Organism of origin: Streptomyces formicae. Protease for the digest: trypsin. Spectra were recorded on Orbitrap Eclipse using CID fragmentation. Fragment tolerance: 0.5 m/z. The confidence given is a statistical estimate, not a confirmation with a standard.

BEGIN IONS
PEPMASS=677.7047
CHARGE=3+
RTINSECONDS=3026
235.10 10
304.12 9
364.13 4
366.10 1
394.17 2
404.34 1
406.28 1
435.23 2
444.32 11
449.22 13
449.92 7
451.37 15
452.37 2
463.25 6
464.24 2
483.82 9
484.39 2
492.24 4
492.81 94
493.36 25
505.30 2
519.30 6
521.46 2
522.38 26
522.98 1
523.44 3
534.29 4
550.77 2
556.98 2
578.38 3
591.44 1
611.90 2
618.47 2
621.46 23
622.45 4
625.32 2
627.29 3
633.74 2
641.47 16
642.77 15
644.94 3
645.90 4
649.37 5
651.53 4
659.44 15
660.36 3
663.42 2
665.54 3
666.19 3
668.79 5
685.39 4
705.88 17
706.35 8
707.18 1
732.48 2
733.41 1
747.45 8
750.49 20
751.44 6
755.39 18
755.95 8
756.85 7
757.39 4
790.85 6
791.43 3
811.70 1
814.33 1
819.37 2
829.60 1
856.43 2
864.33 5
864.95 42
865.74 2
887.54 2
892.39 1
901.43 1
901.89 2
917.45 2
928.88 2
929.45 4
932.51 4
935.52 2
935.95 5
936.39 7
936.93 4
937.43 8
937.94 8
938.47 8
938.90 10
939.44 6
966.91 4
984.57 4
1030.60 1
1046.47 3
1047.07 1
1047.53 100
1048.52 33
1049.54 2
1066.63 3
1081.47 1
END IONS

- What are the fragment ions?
  1047.53: b7
492.81: y6++
1048.52: b7 13C
522.38: y2
621.46: y3
750.49: y4
755.39: b11++
705.88: b10++
641.47: b9++
642.77: y9++
451.37: y1
444.32: y5++
483.82: y6-H2O++
747.45: b4
519.30: b2
751.44: y4 13C
622.45: y3 13C
984.57: y6
932.51: b6
618.47: b3
452.37: y1 13C

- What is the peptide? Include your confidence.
  #1 [+304.2071]-VDVEGQDPHEVAK[+304.2071], probability 0.99